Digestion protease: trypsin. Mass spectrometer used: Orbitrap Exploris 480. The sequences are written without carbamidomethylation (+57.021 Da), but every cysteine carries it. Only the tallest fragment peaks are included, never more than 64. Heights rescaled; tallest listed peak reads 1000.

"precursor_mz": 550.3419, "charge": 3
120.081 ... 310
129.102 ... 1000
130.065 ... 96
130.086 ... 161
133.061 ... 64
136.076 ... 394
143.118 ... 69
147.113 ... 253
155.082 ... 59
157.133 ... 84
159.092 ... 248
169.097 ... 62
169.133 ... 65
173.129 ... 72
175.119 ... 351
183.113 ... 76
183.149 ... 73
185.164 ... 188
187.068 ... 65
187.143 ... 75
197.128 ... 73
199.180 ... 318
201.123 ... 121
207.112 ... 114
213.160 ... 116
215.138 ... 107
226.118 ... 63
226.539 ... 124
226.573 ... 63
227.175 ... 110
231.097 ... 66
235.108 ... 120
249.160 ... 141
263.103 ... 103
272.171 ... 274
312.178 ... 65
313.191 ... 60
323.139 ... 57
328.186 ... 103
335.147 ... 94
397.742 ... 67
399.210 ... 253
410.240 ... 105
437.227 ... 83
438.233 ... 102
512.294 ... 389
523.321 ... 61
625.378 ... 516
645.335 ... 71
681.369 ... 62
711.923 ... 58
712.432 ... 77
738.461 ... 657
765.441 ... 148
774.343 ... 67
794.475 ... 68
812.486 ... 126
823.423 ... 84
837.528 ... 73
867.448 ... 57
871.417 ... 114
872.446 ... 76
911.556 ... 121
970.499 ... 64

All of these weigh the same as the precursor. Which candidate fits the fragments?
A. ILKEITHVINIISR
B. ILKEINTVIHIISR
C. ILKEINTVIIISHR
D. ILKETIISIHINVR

Option C. Matching the b and y ions to the spectrum gives 3 for A, 9 for B, 12 for C and 3 for D.

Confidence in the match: confident
Peak labels: b3-H2O^2 = 169.133 | y1 = 175.119 | a2 = 199.180 | b2 = 227.175 | y2 = 312.178 | y5^2 = 313.191 | b7-H2O^2 = 397.742 | y3 = 399.210 | y4 = 512.294 | y5 = 625.378 | y12^2 = 711.923 | y6 = 738.461 | b7-H2O = 794.475 | b7 = 812.486 | y7 = 837.528 | b8 = 911.556